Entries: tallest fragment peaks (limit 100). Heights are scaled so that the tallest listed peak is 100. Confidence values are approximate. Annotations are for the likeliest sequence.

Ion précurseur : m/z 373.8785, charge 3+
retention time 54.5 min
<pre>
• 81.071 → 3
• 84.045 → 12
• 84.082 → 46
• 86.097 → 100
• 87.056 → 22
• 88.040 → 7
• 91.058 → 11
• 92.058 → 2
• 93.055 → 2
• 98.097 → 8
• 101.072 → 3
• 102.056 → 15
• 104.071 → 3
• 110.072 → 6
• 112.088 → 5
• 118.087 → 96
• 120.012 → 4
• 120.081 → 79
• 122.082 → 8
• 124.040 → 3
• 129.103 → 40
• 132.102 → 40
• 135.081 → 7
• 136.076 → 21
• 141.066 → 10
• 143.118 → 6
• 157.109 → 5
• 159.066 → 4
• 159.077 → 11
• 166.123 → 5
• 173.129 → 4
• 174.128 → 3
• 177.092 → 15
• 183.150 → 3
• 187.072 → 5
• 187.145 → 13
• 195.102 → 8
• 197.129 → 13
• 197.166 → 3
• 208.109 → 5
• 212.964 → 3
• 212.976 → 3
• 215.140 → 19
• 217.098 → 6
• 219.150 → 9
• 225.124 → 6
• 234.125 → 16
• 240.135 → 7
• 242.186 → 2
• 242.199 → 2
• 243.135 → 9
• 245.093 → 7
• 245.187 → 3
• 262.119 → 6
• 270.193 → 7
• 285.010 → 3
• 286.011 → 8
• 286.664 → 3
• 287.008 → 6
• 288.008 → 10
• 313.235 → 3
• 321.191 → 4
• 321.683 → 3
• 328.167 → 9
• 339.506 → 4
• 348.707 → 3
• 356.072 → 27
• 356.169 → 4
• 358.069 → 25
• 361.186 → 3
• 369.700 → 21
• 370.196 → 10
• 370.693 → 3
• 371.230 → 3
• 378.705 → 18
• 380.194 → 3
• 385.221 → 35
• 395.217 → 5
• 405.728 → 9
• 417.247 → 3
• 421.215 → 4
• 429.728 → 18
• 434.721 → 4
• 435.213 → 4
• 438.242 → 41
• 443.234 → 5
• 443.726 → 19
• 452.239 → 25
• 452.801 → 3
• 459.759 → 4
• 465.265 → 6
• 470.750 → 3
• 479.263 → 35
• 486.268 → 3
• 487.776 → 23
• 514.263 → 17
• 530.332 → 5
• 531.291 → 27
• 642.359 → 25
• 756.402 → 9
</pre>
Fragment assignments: Imm-E-H2O = 84.045, Imm-K-NH3 = 84.082, Imm-L/I = 86.097, Imm-N = 87.056, Imm-D = 88.040, Imm-E = 102.056, Imm-R-NH3 = 112.088, y1 = 118.087, Imm-F = 120.081, a2 = 242.199, b2 = 270.193, b5++ = 321.683, NFV internal = 361.186, b6-H2O++ = 369.700, b6++ = 378.705, b3 = 385.221, b7-H2O++ = 443.234, b7-NH3++ = 443.726, b7++ = 452.239, a4 = 486.268, b4 = 514.263, b5 = 642.359, b6 = 756.402
Leading candidate: RIDEKNFVV, probability 99%
Mods: none; Calculated monoisotopic mass: 1118.6084 Da; Mass error: +4.7 ppm; Source protein: UV excision repair protein RAD23 homolog A (RAD23A, P54725); Location: 65-73; Species: Homo sapiens; Measured neutral mass: 1118.614 Da; Stretches of unproven order: R1-I2

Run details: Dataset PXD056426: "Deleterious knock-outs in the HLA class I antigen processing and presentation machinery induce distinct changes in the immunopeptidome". The analysed material came from Homo sapiens. Experimental condition: strain: HAP1; material: cultured cells; extract: HLA class I immunopeptides (W6/32 immunoprecipitation). No protease was added before measurement. Spectra were acquired by HCD fragmentation; the instrument was Q Exactive HF.